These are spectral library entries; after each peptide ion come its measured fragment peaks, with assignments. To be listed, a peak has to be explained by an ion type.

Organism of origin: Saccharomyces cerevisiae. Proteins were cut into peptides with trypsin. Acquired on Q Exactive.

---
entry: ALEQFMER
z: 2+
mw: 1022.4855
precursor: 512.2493
ions:
  84.045: 93  # imm. E-H2O
  86.097: 999  # imm. L/I
  101.071: 37  # imm. Q
  102.055: 82  # imm. E
  120.081: 200  # imm. F
  157.133: 821  # a(2)
  158.092: 16  # y(1)-NH3
  175.119: 227  # y(1)
  185.128: 339  # b(2)
  215.138: 96  # LE-CO internal
  240.097: 121  # EQ-H2O internal
  243.133: 43  # LE internal
  258.107: 59  # EQ internal
  287.132: 15  # y(2)-NH3
  304.161: 124  # y(2)
  314.172: 17  # b(3)
  418.176: 15  # y(3)-NH3
  435.202: 153  # y(3)
  565.245: 15  # y(4)-NH3
  582.269: 305  # y(4)
  692.316: 42  # y(5)-H2O
  693.302: 80  # y(5)-NH3
  710.328: 316  # y(5)
  821.356: 105  # y(6)-H2O
  839.369: 510  # y(6)
Match probability: 99%

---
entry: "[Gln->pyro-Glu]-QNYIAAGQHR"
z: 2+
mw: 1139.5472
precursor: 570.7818
ions:
  84.045: 161  # a(1)
  86.097: 999  # imm. L/I
  87.056: 46  # imm. N
  101.071: 143  # imm. Q
  110.071: 567  # imm. H
  136.075: 660  # imm. Y
  175.118: 336  # y(1)
  200.102: 199  # AAG internal
  361.150: 257  # a(3)
  389.145: 371  # b(3)
  474.232: 156  # a(4)
  497.258: 192  # y(4)
  502.228: 167  # b(4)
  568.292: 421  # y(5)
  639.329: 849  # y(6)
  752.410: 117  # y(7)
Match probability: 99%